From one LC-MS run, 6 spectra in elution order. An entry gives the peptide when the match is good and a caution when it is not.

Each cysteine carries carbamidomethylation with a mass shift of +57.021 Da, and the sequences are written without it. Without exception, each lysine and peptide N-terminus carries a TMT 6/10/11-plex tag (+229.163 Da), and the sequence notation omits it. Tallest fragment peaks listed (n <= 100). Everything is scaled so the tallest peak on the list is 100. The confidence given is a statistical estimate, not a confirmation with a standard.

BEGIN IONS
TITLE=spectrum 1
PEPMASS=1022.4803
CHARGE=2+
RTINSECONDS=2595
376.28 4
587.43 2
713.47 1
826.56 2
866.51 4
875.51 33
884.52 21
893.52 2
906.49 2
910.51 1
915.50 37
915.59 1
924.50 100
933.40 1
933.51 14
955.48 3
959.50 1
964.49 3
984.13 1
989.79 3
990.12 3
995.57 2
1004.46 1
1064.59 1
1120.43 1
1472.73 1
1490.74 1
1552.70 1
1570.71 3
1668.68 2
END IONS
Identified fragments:
376.28	y1
587.43	b1
713.47	b3-H3PO4
826.56	b4-H3PO4
995.57	b5
1064.59	b6-H3PO4
1120.43	y7
1570.71	b10-H3PO4
1668.68	b10
Match: KGS[Phospho]IAS[Phospho]S[Phospho]SHDK - tentative, 40% / KGS[Phospho]IAS[Phospho]SS[Phospho]HDK - speculative, 35% / KGS[Phospho]IASS[Phospho]S[Phospho]HDK - speculative, 15%
Too few site-determining ions to place the modification firmly.
Taxon: Plasmodium falciparum

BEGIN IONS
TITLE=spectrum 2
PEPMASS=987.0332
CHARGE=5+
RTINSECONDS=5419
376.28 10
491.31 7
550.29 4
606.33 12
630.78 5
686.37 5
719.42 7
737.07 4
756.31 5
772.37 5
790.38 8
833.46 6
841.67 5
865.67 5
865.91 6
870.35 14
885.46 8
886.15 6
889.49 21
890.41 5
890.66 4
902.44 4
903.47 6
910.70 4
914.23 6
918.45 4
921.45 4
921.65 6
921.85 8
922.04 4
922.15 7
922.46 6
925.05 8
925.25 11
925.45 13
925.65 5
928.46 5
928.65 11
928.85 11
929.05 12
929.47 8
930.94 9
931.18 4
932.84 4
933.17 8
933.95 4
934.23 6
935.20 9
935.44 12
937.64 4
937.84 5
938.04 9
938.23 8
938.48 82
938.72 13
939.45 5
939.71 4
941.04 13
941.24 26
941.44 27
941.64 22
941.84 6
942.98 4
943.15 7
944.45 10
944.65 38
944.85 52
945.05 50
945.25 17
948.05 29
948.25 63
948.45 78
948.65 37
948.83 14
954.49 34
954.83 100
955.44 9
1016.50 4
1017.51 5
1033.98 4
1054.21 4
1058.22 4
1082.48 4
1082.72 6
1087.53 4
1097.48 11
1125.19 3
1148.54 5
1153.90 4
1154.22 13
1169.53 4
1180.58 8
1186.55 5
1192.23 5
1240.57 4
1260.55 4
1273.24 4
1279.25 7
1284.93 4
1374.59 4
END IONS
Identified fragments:
376.28	y1
491.31	y2
550.29	y7^2+
606.33	y3
719.42	y4
737.07	y12^3+
756.31	b4
772.37	b5-H3PO4
833.46	y5
870.35	b5
885.46	b6-H3PO4
1097.48	b7
1186.55	y23^3+
1260.55	b8
1374.59	b9
Match: TS[Phospho]EENINYNS[Phospho]NNSNENS[Phospho]VQDKKS[Phospho]VEEHNIDDK - speculative, 30% / TS[Phospho]EENINYNSNNS[Phospho]NENS[Phospho]VQDKKS[Phospho]VEEHNIDDK - speculative, 20% / TS[Phospho]EENINYNS[Phospho]NNS[Phospho]NENS[Phospho]VQDKKSVEEHNIDDK - speculative, 10% / TS[Phospho]EENINYNS[Phospho]NNS[Phospho]NENSVQDKKS[Phospho]VEEHNIDDK - speculative, 10%
Too few site-determining ions to place the modification firmly.

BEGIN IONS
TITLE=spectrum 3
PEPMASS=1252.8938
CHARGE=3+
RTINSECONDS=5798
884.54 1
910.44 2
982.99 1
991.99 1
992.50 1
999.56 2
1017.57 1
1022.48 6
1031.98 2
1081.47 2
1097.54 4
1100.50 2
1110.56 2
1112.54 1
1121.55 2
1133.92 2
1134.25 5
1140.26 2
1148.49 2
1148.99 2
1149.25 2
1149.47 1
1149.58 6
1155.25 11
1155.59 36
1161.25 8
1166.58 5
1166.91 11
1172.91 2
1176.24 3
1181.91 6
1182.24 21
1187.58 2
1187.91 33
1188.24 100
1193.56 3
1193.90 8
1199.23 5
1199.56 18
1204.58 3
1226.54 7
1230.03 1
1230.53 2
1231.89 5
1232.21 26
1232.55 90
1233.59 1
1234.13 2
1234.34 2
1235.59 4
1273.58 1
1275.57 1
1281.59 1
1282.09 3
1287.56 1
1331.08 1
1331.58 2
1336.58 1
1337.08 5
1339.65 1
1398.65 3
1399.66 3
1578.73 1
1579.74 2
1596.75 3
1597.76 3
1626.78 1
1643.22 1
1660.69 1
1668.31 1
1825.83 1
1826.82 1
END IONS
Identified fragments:
884.54	b4-H3PO4
910.44	y5
999.56	b5-H3PO4
1031.98	b11-H3PO4^2+
1097.54	b5
1110.56	y7
1281.59	y17-H3PO4^2+
1282.09	y17-H3PO4^2+ isotope
1596.75	y11
1597.76	y11 isotope
1825.83	y13
1826.82	y13 isotope
Match: NKNS[Phospho]DKS[Phospho]ET[Phospho]NDEEEVTVEM[Oxidation]EEK - fair, 80%

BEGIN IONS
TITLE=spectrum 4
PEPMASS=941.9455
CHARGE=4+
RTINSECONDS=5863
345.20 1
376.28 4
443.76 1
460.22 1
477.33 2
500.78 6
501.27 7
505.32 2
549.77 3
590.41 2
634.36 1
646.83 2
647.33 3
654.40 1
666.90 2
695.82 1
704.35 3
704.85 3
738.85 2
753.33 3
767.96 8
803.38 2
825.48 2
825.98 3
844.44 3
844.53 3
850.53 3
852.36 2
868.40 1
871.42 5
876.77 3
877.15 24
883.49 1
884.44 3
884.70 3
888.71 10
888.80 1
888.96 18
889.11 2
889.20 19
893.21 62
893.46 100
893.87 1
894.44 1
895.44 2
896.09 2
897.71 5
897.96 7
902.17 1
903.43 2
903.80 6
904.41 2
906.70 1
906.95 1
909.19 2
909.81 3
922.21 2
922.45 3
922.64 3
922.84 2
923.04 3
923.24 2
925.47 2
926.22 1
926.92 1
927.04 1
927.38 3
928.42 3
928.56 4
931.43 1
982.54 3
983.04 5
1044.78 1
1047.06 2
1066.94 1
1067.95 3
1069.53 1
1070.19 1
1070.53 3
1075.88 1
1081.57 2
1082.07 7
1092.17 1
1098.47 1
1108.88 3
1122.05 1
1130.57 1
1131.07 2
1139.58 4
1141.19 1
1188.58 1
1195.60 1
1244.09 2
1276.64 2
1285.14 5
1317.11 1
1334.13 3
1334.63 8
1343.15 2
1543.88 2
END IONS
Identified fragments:
345.20	b1
376.28	y1
477.33	y2
500.78	b5-H3PO4^2+
549.77	b5^2+
590.41	y3
646.83	b7-H3PO4^2+
647.33	b7-H3PO4^2+ isotope
654.40	y9^2+
695.82	b7^2+
704.35	b8-H3PO4^2+
704.85	b8-H3PO4^2+ isotope
753.33	b8^2+
767.96	y11^2+
825.48	y12^2+
825.98	y12^2+ isotope
850.53	y5
852.36	b10-H3PO4^2+
982.54	y15^2+
983.04	y15^2+ isotope
1047.06	y16^2+
1066.94	b14-H3PO4^2+
1081.57	y17-H3PO4^2+
1122.05	y17-NH3^2+
1244.09	y19-NH3^2+
1285.14	y20-H3PO4^2+
1334.13	y20^2+
1334.63	y20^2+ isotope
Match: DNKS[Phospho]DYEN[Deamidated]S[Phospho]EANEDNIRITSPYLTK - fair, 80% / DN[Deamidated]KS[Phospho]DYENS[Phospho]EANEDNIRITSPYLTK - speculative, 10%
Taxon: Plasmodium falciparum

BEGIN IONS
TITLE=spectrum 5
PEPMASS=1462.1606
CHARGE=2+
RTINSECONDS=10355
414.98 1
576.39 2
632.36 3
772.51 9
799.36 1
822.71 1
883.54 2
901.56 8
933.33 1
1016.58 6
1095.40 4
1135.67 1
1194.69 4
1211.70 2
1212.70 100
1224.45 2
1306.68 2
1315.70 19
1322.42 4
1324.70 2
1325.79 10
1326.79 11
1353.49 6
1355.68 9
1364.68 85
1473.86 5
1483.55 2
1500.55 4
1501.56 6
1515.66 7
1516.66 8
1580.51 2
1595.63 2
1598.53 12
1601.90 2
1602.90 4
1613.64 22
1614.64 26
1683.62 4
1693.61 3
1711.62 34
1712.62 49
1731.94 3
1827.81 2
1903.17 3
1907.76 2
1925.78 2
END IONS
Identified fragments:
576.39	y3
632.36	b4-H3PO4
772.51	y5
799.36	b5-H3PO4
883.54	y6-H2O
901.56	y6
1016.58	y7
1095.40	b7-H3PO4
1194.69	y9-H2O
1212.70	y9
1224.45	b8-H3PO4
1322.42	b8
1325.79	y10
1326.79	y10 isotope
1353.49	b9-H3PO4
1500.55	b10-H3PO4
1501.56	b10-H3PO4 isotope
1580.51	b10-H2O
1598.53	b10
1601.90	y12
1613.64	b11-H3PO4
1614.64	b11-H3PO4 isotope
1683.62	a11
1693.61	b11-H2O
1711.62	b11
1712.62	b11 isotope
Match: S[Phospho]VSFS[Phospho]S[Phospho]EEEFIPVDEPVSLK - tentative, 50% / SVS[Phospho]FS[Phospho]S[Phospho]EEEFIPVDEPVSLK - tentative, 45%
Too few site-determining ions to place the modification firmly.
Taxon: Plasmodium falciparum

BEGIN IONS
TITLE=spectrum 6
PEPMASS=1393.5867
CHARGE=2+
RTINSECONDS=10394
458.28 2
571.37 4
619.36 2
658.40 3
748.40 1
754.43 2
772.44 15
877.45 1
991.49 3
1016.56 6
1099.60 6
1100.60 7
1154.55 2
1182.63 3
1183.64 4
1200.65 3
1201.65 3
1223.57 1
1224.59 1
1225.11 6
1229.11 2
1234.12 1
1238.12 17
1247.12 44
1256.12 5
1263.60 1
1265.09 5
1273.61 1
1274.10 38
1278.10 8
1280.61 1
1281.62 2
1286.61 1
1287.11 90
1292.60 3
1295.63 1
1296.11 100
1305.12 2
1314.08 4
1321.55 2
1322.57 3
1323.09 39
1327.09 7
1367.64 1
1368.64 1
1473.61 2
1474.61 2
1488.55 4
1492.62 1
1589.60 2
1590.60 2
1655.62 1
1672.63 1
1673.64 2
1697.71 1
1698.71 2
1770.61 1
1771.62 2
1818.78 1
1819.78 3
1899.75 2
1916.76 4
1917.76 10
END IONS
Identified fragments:
458.28	b2
571.37	b3
619.36	y3
658.40	b4
748.40	y4
754.43	b5-H2O
772.44	b5
877.45	y5
991.49	y6
1016.56	b7
1099.60	b8-H3PO4
1100.60	b8-H3PO4 isotope
1154.55	y7
1200.65	b9-H3PO4
1201.65	b9-H3PO4 isotope
1223.57	y8-H3PO4
1224.59	y8-H3PO4 isotope
1280.61	b9-H2O
1281.62	b9-H2O isotope
1321.55	y8
1367.64	b10-H3PO4
1368.64	b10-H3PO4 isotope
1488.55	y9
1589.60	y10
1590.60	y10 isotope
1672.63	y11-H3PO4
1673.64	y11-H3PO4 isotope
1697.71	b12-H3PO4
1698.71	b12-H3PO4 isotope
1770.61	y11
1771.62	y11 isotope
1916.76	y13-H3PO4
Match: DILSNPFT[Phospho]TS[Phospho]S[Phospho]YNEENEK - good, 85%
Cleavages seen: 13 of 17
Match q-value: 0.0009
Taxon: Plasmodium falciparum

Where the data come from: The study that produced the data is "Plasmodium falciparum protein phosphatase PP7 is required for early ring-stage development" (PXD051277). The sample was taken from Plasmodium falciparum 3D7. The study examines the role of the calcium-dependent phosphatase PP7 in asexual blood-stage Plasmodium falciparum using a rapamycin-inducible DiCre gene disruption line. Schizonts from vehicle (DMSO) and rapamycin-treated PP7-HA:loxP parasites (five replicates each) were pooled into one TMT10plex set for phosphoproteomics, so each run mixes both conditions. Proteolysis was carried out with trypsin. Fragment spectra were generated by CID and measured on Orbitrap Eclipse.